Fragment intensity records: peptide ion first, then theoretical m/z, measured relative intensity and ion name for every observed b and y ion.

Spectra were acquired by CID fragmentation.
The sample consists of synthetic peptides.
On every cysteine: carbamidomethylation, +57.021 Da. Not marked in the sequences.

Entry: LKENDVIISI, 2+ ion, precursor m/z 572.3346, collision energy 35
219.134  0.52 (y(2))
242.186  0.03 (b(2))
332.218  0.17 (y(3))
406.729  0.02 (b(7)^2+)
445.302  0.14 (y(4))
463.271  0.10 (b(8)^2+)
485.272  0.04 (b(4))
506.787  0.60 (b(9)^2+)
515.793  0.05 (y(9)^2+)
544.370  0.35 (y(5))
600.299  0.06 (b(5))
699.367  0.27 (b(6))
812.451  0.47 (b(7))
902.483  0.03 (y(8))
925.535  1.00 (b(8))
1012.567  0.31 (b(9))

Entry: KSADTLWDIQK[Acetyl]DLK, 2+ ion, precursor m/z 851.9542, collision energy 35
260.197  0.15 (y(2))
287.171  0.02 (b(3))
375.224  0.12 (y(3))
401.708  0.07 (b(7)^2+)
402.198  0.32 (b(4))
459.222  0.02 (b(8)^2+)
503.246  0.06 (b(5))
544.293  0.06 (y(8)^2+)
545.329  0.26 (y(4))
600.835  0.05 (y(9)^2+)
616.330  0.38 (b(6))
651.359  0.07 (y(10)^2+)
664.846  0.04 (b(11)^2+)
673.388  0.39 (y(5))
708.872  0.03 (y(11)^2+)
722.359  0.11 (b(12)^2+)
744.391  0.11 (y(12)^2+)
778.901  0.11 (b(13)^2+)
786.472  0.89 (y(6))
787.907  0.39 (y(13)^2+)
802.409  0.35 (b(7))
901.499  0.81 (y(7))
917.436  0.55 (b(8))
1030.520  0.32 (b(9))
1087.578  1.00 (y(8))
1158.579  0.15 (b(10))
1200.662  0.43 (y(9))
1301.710  0.61 (y(10))
1328.684  0.16 (b(11))
1416.737  0.14 (y(11))
1443.711  0.55 (b(12))
1487.774  0.13 (y(12))
1556.796  0.18 (b(13))
1574.806  0.32 (y(13))

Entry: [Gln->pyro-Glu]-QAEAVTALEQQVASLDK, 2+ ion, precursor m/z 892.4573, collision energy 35
262.140  0.07 (y(2))
312.119  0.09 (b(3))
375.224  0.12 (y(3))
383.156  0.29 (b(4))
444.743  0.02 (y(8)^2+)
462.256  1.00 (y(4))
482.225  0.35 (b(5))
533.293  0.44 (y(5))
565.806  0.32 (y(10)^2+)
583.272  0.24 (b(6))
632.361  0.27 (y(6))
651.849  0.02 (y(12)^2+)
654.309  0.33 (b(7))
701.383  0.04 (y(13)^2+)
736.901  0.05 (y(14)^2+)
760.420  0.29 (y(7))
767.393  0.47 (b(8))
801.423  0.03 (y(15)^2+)
836.941  0.01 (y(16)^2+)
896.436  0.10 (b(9))
1017.521  0.92 (y(9))
1024.495  0.05 (b(10))
1130.605  0.70 (y(10))
1152.553  0.18 (b(11))
1201.642  0.38 (y(11))
1251.622  0.69 (b(12))
1302.690  0.72 (y(12))
1322.659  0.90 (b(13))
1401.758  0.04 (y(13))
1409.691  0.12 (b(14))
1522.775  0.04 (b(15))
1637.802  0.02 (b(16))

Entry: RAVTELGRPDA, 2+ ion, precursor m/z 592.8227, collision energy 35
302.135  0.05 (y(3))
327.214  0.02 (b(3))
428.262  0.05 (b(4))
442.259  0.31 (b(8)^2+)
479.254  0.03 (y(9)^2+)
490.785  0.03 (b(9)^2+)
514.772  0.02 (y(10)^2+)
515.257  0.03 (y(5))
548.299  0.84 (b(10)^2+)
557.304  1.00 (b(5))
628.341  0.10 (y(6))
670.388  0.05 (b(6))
727.410  0.05 (b(7))
757.384  0.02 (y(7))
858.432  0.03 (y(8))
883.511  0.01 (b(8))
957.500  0.03 (y(9))
1028.537  0.05 (y(10))

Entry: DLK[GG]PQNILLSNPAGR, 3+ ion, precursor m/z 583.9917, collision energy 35
200.619  0.08 (y(4)^2+)
229.118  0.04 (b(2))
232.140  0.02 (y(2))
257.640  0.01 (y(5)^2+)
301.156  0.02 (y(6)^2+)
303.178  0.02 (y(3))
348.687  0.02 (b(5)^2+)
357.698  0.08 (y(7)^2+)
400.230  0.72 (y(4))
405.709  0.06 (b(6)^2+)
414.240  0.10 (y(8)^2+)
462.251  0.33 (b(7)^2+)
470.782  0.02 (y(9)^2+)
471.256  0.69 (b(3))
514.273  0.29 (y(5))
518.793  0.42 (b(8)^2+)
527.804  0.06 (y(10)^2+)
568.309  0.04 (b(4))
575.335  0.29 (b(9)^2+)
601.305  0.63 (y(6))
618.851  0.23 (b(10)^2+)
640.359  1.00 (y(12)^2+)
675.872  0.25 (b(11)^2+)
696.367  0.06 (b(5))
714.389  0.52 (y(7))
724.399  0.05 (b(12)^2+)
759.917  0.02 (b(13)^2+)
761.428  0.17 (y(13)^2+)
788.428  0.02 (b(14)^2+)
810.410  0.10 (b(6))
817.970  0.02 (y(14)^2+)
827.473  0.29 (y(8))
923.495  0.10 (b(7))
1036.579  0.07 (b(8))
1149.663  0.02 (b(9))

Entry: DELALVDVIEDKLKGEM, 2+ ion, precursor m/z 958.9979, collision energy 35
358.161  0.21 (b(3))
429.198  0.26 (b(4))
464.217  0.26 (y(4))
542.282  0.37 (b(5))
577.301  0.21 (y(5))
581.313  0.05 (y(10)^2+)
638.826  0.11 (y(11)^2+)
641.350  0.42 (b(6))
670.851  0.16 (b(12)^2+)
705.396  0.32 (y(6))
727.393  0.11 (b(13)^2+)
744.903  0.26 (y(13)^2+)
756.377  0.37 (b(7))
780.421  0.32 (y(14)^2+)
791.440  0.21 (b(14)^2+)
820.423  0.95 (y(7))
836.963  0.11 (y(15)^2+)
855.446  0.63 (b(8))
884.472  0.84 (b(16)^2+)
901.484  0.37 (y(16)^2+)
949.466  0.68 (y(8))
968.530  0.21 (b(9))
1062.550  0.63 (y(9))
1097.573  0.16 (b(10))
1161.618  0.42 (y(10))
1212.599  0.11 (b(11))
1276.645  1.00 (y(11))
1340.694  0.21 (b(12))
1375.714  0.53 (y(12))
1453.778  0.42 (b(13))
1488.798  0.16 (y(13))
1559.835  0.11 (y(14))
1581.873  0.11 (b(14))

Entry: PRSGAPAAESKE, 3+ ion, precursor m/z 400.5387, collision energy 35
148.060  0.04 (y(1))
235.130  0.03 (b(5)^2+)
246.619  0.04 (y(4)^2+)
254.161  0.01 (b(2))
276.155  0.03 (y(2))
282.137  0.25 (y(5)^2+)
283.656  0.67 (b(6)^2+)
319.174  1.00 (b(7)^2+)
341.193  0.11 (b(3))
354.693  0.91 (b(8)^2+)
363.187  0.24 (y(3))
366.182  0.90 (y(7)^2+)
419.214  0.25 (b(9)^2+)
462.730  0.04 (b(10)^2+)
469.252  0.61 (b(5))
473.727  0.10 (y(10)^2+)
492.230  0.46 (y(4))
526.778  0.33 (b(11)^2+)
563.267  0.65 (y(5))
634.304  0.16 (y(6))
637.342  0.28 (b(7))
708.379  0.05 (b(8))
731.357  0.02 (y(7))

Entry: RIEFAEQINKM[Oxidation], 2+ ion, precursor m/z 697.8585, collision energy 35
270.192  0.03 (b(2))
294.148  0.15 (y(2))
309.174  0.02 (b(5)^2+)
373.695  0.05 (b(6)^2+)
399.235  0.18 (b(3))
408.191  0.18 (y(3))
437.725  0.05 (b(7)^2+)
494.267  0.06 (b(8)^2+)
521.275  0.11 (y(4))
546.303  0.14 (b(4))
615.336  0.09 (b(10)^2+)
617.341  0.29 (b(5))
649.334  0.12 (y(5))
746.383  0.56 (b(6))
778.376  0.05 (y(6))
849.413  0.04 (y(7))
874.442  0.67 (b(7))
987.526  1.00 (b(8))
996.482  0.09 (y(8))
1101.569  0.67 (b(9))
1125.525  0.02 (y(9))
1229.664  0.28 (b(10))
1238.609  0.01 (y(10))

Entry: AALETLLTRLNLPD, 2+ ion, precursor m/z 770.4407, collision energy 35
231.098  0.24 (y(2))
344.182  0.10 (y(3))
385.208  0.01 (b(4))
414.732  0.02 (y(7)^2+)
458.225  0.04 (y(4))
541.832  0.01 (b(10)^2+)
571.309  0.07 (y(5))
598.854  0.09 (b(11)^2+)
599.340  0.06 (b(6))
642.862  0.02 (y(11)^2+)
655.396  0.38 (b(12)^2+)
699.404  0.03 (y(12)^2+)
703.922  0.41 (b(13)^2+)
712.424  0.09 (b(7))
727.410  0.13 (y(6))
734.922  0.02 (y(13)^2+)
813.472  0.03 (b(8))
828.457  0.04 (y(7))
941.541  0.05 (y(8))
969.573  0.18 (b(9))
1054.625  0.02 (y(9))
1082.657  0.18 (b(10))
1155.673  0.01 (y(10))
1196.700  0.20 (b(11))
1309.784  1.00 (b(12))

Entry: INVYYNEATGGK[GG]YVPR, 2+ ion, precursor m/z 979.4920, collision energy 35
272.172  0.04 (y(2))
327.203  0.10 (b(3))
371.240  0.24 (y(3))
490.266  0.09 (b(4))
496.270  0.01 (y(8)^2+)
534.303  0.46 (y(4))
596.309  0.02 (y(10)^2+)
653.329  0.13 (b(5))
734.863  0.09 (y(12)^2+)
767.372  0.10 (b(6))
776.441  0.21 (y(5))
794.376  0.04 (b(13)^2+)
816.394  0.61 (y(13)^2+)
833.463  0.42 (y(6))
865.928  0.21 (y(14)^2+)
890.484  1.00 (y(7))
892.436  0.07 (b(15)^2+)
896.415  0.18 (b(7))
922.950  0.56 (y(15)^2+)
967.452  0.10 (b(8))
991.532  0.76 (y(8))
1062.569  0.71 (y(9))
1068.500  0.11 (b(9))
1125.521  0.06 (b(10))
1182.543  0.04 (b(11))
1191.612  0.36 (y(10))
1305.655  0.65 (y(11))
1424.680  0.16 (b(12))
1468.718  0.51 (y(12))
1587.744  0.14 (b(13))
1631.781  0.16 (y(13))
1686.812  0.69 (b(14))
1783.865  0.03 (b(15))

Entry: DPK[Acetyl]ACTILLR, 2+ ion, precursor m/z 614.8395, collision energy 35
175.119  0.02 (y(1))
213.087  0.01 (b(2))
288.203  0.15 (y(2))
383.193  0.53 (b(3))
401.287  0.33 (y(3))
454.230  0.38 (b(4))
471.242  0.02 (b(8)^2+)
508.800  0.40 (y(8)^2+)
514.371  0.13 (y(4))
557.326  0.88 (y(9)^2+)
715.308  0.05 (b(6))
775.449  0.82 (y(6))
828.392  0.14 (b(7))
846.487  1.00 (y(7))
941.476  0.14 (b(8))
1016.592  0.12 (y(8))
1054.560  0.16 (b(9))

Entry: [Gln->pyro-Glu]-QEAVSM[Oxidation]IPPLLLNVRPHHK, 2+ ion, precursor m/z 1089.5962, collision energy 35
312.119  0.02 (b(3))
411.187  0.17 (b(4))
421.231  0.03 (y(3))
498.219  0.03 (b(5))
518.283  0.05 (y(4))
645.255  0.03 (b(6))
662.404  0.02 (y(11)^2+)
674.385  0.06 (y(5))
710.930  0.50 (y(12)^2+)
758.339  0.04 (b(7))
767.472  0.04 (y(13)^2+)
773.453  0.04 (y(6))
840.990  0.02 (y(14)^2+)
855.392  0.01 (b(8))
884.506  0.07 (y(15)^2+)
887.496  0.12 (y(7))
934.040  0.02 (y(16)^2+)
948.014  0.03 (b(17)^2+)
969.559  0.05 (y(17)^2+)
1000.580  0.13 (y(8))
1016.543  0.16 (b(18)^2+)
1034.080  0.01 (y(18)^2+)
1065.529  0.02 (b(10))
1113.664  0.14 (y(9))
1178.613  0.02 (b(11))
1226.748  0.02 (y(10))
1291.697  0.01 (b(12))
1323.801  0.10 (y(11))
1420.854  1.00 (y(12))
1504.808  0.02 (b(14))
1533.938  0.03 (y(13))
1660.909  0.07 (b(15))
1895.021  0.04 (b(17))